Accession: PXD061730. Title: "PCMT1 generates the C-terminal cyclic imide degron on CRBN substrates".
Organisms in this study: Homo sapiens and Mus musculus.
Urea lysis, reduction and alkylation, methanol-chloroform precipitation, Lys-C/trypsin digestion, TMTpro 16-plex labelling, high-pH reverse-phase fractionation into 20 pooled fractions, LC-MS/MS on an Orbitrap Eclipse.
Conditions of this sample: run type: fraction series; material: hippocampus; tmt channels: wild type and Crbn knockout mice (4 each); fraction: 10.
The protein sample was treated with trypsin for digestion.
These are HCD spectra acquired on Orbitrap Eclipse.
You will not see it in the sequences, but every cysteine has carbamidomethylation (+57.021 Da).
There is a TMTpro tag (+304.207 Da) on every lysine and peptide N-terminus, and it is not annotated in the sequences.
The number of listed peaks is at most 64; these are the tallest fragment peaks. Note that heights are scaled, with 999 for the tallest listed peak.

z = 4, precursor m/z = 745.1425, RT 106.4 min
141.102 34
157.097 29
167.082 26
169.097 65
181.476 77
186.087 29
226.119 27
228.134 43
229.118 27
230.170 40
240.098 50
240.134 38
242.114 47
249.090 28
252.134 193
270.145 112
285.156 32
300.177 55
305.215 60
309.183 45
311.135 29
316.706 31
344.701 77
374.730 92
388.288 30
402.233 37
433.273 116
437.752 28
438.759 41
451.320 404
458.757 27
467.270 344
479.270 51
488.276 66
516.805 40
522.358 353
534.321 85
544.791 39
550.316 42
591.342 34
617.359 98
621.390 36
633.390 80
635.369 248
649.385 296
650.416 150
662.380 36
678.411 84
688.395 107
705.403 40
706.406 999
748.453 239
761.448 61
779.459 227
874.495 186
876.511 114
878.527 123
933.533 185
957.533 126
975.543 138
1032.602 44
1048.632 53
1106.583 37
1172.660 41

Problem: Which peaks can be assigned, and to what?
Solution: 451.320 = y1, 522.358 = y2, 650.416 = y3, 779.459 = y4, 878.527 = y5, 1048.632 = y7, 433.273 = b1, 534.321 = b2, 635.369 = b3, 706.406 = b4, 874.495 = b6, 975.543 = b7, 1106.583 = b8, 633.390 = y3-NH3, 761.448 = y4-H2O, 617.359 = b3-H2O, 688.395 = b4-H2O, 957.533 = b7-H2O, 678.411 = a4, 141.102 = int AP-CO, 169.097 = int AP, 229.118 = int VE, 240.134 = int APA, 249.090 = int TM[+15.9949], 252.134 = int TAP-H2O, 270.145 = int TAP, 305.215 = intact tag

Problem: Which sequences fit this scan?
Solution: QTTAPATMSTAASGTTM[+15.9949]GLVEQAK
Posterior probability: 85%
Close rivals: QTTAPATM[+15.9949]STAASGTTMGLVEQAK, probability 10%
Positional isomers that this scan does not fully resolve.

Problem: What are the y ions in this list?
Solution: y1, y2, y3, y4, y5 and y7.

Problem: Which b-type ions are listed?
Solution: b1, b2, b3, b4, b6, b7 and b8.

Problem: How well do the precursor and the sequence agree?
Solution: Taking 745.1421 as the calculated m/z, the error equals +0.5 ppm.

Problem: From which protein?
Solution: Calcium/calmodulin-dependent protein kinase type II subunit beta (CAMK2B, Q13554, Homo sapiens), residues 319 to 342; the same sequence is also encoded elsewhere (other genes: 1).